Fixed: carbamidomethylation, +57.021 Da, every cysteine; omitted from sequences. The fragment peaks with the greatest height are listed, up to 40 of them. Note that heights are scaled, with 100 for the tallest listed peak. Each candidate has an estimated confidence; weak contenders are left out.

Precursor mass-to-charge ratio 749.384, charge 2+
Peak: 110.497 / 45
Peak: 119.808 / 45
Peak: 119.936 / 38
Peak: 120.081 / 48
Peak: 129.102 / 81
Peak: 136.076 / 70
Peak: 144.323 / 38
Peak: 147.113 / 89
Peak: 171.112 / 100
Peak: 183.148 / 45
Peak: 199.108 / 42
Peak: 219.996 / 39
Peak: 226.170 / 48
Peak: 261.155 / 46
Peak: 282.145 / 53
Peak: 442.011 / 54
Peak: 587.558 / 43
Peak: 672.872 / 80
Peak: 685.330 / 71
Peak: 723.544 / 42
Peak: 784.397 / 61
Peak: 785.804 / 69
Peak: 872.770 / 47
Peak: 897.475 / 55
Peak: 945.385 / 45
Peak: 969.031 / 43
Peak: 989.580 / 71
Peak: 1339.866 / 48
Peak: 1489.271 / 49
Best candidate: TPTSDVLVFNYNK
Certainty: high
Calculated mass: 1496.7511 Da
Share of listed intensity explained: 45%
Measured neutral mass: 1496.753 Da
Order not fixed by the main ion series: T1-P2, T3-V6, F9-Y11
What each peak is:
  120.081 imm(F)
  129.102 y1-18
  136.076 imm(Y)
  147.113 y1
  171.112 a2
  199.108 b2
  261.155 y2
  282.145 b3-18
  685.330 y5
  784.397 y6
  897.475 y7

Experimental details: Sample: Sparus aurata. The sample: material: skin mucus; treatment: hypoxia. The proteins were cleaved with trypsin. Recorded on Q Exactive.